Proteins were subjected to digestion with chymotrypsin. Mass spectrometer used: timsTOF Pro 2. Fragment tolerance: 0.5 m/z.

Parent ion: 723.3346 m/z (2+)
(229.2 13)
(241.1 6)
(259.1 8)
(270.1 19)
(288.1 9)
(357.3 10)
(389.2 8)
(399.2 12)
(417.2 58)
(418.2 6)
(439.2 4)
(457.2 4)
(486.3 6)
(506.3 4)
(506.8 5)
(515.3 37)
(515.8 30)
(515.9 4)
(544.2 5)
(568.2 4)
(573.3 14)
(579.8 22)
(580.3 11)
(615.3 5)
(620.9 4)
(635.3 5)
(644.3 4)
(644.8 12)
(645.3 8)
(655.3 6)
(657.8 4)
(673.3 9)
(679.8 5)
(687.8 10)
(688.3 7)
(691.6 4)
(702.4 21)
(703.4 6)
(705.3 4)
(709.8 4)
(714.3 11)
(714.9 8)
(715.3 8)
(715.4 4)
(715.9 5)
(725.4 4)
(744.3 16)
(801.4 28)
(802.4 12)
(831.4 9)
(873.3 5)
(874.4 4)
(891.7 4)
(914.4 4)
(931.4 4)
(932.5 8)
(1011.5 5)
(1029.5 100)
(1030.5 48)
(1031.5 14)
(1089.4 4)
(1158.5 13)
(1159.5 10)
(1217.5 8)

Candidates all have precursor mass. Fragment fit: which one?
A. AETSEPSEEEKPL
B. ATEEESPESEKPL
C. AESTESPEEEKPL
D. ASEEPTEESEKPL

Answer: D
How many b and y ions does each candidate match? 12 for A, 11 for B, 15 for C and 21 for D.

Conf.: 99%
Annotated peaks: 229.2 = y2, 270.1 = b3-H2O, 288.1 = b3, 357.3 = y3, 389.2 = a4, 399.2 = b4-H2O, 417.2 = b4, 418.2 = b4 M+1, 515.3 = y9++, 573.3 = y5, 579.8 = y10++, 615.3 = b6, 644.3 = y11++, 687.8 = y12++, 702.4 = y6, 703.4 = y6 M+1, 714.3 = precursor-H2O++, 744.3 = b7, 831.4 = y7, 873.3 = b8, 914.4 = y8-H2O, 932.5 = y8, 1011.5 = y9-H2O, 1029.5 = y9, 1030.5 = y9 M+1, 1089.4 = b10, 1158.5 = y10, 1159.5 = y10 M+1, 1217.5 = b11